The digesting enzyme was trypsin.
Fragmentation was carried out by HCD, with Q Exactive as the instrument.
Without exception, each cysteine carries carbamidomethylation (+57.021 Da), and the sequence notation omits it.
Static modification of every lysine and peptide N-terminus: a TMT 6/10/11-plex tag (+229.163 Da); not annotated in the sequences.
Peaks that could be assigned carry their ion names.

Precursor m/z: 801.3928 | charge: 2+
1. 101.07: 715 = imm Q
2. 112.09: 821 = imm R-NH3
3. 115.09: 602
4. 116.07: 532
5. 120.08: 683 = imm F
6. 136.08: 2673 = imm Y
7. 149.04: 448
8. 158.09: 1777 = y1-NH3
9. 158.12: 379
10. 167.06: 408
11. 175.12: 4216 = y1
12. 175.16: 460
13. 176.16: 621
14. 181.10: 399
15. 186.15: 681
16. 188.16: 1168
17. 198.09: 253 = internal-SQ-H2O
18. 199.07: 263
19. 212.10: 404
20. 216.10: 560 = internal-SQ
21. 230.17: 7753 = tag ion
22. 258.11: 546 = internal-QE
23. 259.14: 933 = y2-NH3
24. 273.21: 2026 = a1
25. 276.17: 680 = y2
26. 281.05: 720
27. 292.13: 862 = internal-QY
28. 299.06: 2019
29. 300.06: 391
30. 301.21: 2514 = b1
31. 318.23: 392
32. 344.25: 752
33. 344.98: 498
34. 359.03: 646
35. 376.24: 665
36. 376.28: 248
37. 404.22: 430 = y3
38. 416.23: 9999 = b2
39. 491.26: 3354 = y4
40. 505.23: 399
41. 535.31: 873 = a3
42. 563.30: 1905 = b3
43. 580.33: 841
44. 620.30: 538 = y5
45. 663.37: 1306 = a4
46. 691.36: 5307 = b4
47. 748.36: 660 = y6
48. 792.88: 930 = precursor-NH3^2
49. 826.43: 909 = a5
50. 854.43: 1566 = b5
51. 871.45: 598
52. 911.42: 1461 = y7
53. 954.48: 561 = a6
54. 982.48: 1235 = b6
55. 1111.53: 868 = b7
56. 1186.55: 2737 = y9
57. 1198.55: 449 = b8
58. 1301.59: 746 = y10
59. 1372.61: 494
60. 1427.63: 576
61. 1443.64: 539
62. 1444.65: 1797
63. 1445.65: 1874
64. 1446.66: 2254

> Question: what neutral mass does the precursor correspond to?
Take the m/z, subtract 1.00728, multiply what remains by 2, and you get 1600.771 Da.

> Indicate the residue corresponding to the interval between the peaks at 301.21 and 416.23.
A difference of 115.02 is observed; it matches aspartate (D), residue mass 115.03.

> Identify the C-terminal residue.
R, arginine.

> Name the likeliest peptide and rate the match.
ADFQYQESQTR, 99%